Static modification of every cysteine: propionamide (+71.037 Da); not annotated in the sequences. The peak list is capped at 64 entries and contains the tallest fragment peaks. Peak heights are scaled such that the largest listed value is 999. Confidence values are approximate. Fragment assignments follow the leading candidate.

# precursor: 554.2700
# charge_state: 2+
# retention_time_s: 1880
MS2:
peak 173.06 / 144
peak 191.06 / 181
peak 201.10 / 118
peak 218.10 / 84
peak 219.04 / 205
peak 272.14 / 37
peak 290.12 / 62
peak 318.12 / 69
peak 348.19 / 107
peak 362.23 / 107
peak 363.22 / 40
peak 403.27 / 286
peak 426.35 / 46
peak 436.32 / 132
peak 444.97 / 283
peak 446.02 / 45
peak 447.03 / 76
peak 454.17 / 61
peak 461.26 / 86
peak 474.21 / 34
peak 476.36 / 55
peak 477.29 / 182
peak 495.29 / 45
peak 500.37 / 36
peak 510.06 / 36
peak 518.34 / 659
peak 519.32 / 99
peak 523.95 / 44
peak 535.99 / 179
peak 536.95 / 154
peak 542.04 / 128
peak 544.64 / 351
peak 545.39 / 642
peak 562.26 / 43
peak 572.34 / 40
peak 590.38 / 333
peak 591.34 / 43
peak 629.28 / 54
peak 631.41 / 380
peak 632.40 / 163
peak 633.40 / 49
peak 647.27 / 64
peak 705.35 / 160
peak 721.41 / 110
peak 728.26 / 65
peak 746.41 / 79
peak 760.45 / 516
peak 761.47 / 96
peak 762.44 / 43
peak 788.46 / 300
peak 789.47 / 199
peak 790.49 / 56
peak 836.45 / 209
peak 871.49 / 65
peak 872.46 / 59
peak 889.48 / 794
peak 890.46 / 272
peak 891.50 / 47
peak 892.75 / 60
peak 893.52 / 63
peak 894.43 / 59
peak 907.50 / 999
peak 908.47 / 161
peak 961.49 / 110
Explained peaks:
218.10  y2 +AK
403.27  y4 +GQ
518.34  y5 +D
631.41  y6 +L
760.45  y7 +E
889.48  y8 +E
219.04  b2 +AF
348.19  b3 +E
477.29  b4 +E
590.38  b5 +L
705.35  b6 +D
762.44  b7 +G
890.46  b8 +Q
961.49  b9 +A
500.37  y5-H2O
871.49  y8-H2O
436.32  y8-H2O 2+
572.34  b5-H2O
191.06  a2
201.10  b2-H2O or y2-NH3
545.39  prec-H2O 2+
519.32  y5 13C
591.34  b5 13C
632.40  y6 13C
761.47  y7 13C
891.50  b8 13C
Putative IDs: {"AFEELDGQAK": "99%"}
Modified residues: none; Chemical formula: C48H74N12O18; Calculated monoisotopic mass: 1106.5244 Da; Error: +0.9 ppm; Intensity explained: 55%; Backbone bonds with an ion: 8 of 9; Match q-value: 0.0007

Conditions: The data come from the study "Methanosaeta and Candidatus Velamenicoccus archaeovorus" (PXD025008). Sample details: run type: fraction series; organism: Methanosaeta and Candidatus Velamenicoccus archaeovorus (enrichment culture); material: cells; medium: methanogenic medium with limonene as carbon source; extract: 10 000 S pellet (10kS cells); fraction: gel slice 02. The protein sample was treated with trypsin for digestion. Instrument and fragmentation method: LTQ Orbitrap Velos, CID. MS2 resolution: low (0.5 m/z tolerance).